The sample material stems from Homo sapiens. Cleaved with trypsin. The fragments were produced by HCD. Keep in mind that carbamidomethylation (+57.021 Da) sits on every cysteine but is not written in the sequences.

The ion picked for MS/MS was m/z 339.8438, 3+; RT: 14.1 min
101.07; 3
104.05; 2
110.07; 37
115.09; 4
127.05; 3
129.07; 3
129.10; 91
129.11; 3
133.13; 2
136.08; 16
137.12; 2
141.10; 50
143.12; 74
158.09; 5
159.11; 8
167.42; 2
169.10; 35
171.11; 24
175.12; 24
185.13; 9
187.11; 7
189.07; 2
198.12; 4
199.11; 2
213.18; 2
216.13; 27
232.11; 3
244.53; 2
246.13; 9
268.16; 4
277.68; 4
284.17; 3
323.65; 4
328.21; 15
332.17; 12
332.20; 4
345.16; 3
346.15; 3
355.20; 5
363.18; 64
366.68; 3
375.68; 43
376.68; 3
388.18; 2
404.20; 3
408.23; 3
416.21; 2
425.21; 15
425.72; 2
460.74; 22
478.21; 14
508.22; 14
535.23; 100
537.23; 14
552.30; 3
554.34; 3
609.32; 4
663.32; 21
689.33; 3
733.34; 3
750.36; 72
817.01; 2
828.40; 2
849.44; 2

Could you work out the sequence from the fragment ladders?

Charge 3+ and m/z 339.8438 put the neutral mass of the precursor at 1016.510 Da.

The y ions, taken from the C-terminus, build up from water plus a proton (19.018):
y1 175.12: +156.10 = R
y3 363.18: +188.06 = a gap (could be G + M, or S + T, in either order)
y4 478.21: +115.03 = D
y5 535.23: +57.02 = G
y6 663.32: +128.09 = K
y7 750.36: +87.04 = S
Last y ion to whole peptide (MH+): 267.16 = unidentified residues

b fragments, read from the N-terminus, starting with one proton (1.007):
b2 169.10: +168.09 = a gap (could be A + P, in either order)
b3 268.16: +99.06 = V
b4 355.20: +87.04 = S

Reading, N- to C-terminus: [gap 168.09]VSKGD[gap 188.06]R (unresolved stretches are given as masses).

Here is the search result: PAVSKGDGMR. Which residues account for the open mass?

- PA: calculated 168.090, observed 168.09
- GM: calculated 188.062, observed 188.06
The peptide's calculated mass is 1016.507 Da.

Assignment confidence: secure, 99%
Fragment matches: imm M (104.05), imm R (129.11), a2 (141.10), internal AV-CO (143.12), y1-NH3 (158.09), internal VS-CO (159.11), b2 (169.10), internal AV (171.11), y1 (175.12), internal VS (187.11), internal GM (189.07), internal SK-H2O (198.12), internal SK (216.13), b3 (268.16), y6-NH3^2 (323.65), y6^2 (332.17), y3-NH3 (346.15), b4 (355.20), y3 (363.18), y7-H2O^2 (366.68), y7^2 (375.68), internal SKGD (388.18), y8-H2O^2 (416.21), y8^2 (425.21), y9^2 (460.74), y4 (478.21), y5 (535.23), y6 (663.32), y7 (750.36)